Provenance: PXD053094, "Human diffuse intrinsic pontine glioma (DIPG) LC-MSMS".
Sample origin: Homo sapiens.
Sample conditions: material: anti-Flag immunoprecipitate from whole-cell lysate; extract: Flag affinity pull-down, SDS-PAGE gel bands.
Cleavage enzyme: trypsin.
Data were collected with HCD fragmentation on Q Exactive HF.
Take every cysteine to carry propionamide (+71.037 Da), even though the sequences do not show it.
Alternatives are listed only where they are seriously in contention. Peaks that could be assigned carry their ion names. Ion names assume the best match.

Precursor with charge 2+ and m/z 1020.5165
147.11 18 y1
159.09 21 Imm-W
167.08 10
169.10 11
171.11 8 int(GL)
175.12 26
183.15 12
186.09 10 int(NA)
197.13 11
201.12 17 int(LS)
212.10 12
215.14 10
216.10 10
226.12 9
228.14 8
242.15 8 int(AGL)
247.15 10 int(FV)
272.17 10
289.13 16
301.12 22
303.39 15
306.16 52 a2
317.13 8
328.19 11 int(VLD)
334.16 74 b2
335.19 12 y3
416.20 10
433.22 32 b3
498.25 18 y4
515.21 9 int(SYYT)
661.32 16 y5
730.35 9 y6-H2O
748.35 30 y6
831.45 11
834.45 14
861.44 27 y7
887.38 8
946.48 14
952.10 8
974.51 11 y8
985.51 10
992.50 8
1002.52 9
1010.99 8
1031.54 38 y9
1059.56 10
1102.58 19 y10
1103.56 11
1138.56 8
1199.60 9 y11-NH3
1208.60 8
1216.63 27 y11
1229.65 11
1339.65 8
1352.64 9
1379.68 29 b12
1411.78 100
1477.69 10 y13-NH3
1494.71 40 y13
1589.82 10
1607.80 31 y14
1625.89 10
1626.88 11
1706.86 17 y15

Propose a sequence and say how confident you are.
- WFVLDYNAGLLSYYTSK: 0.99

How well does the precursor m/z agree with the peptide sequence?
That is an error of +7.1 ppm, since the calculated m/z is 1020.5093.

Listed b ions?
b2, b3 and b12.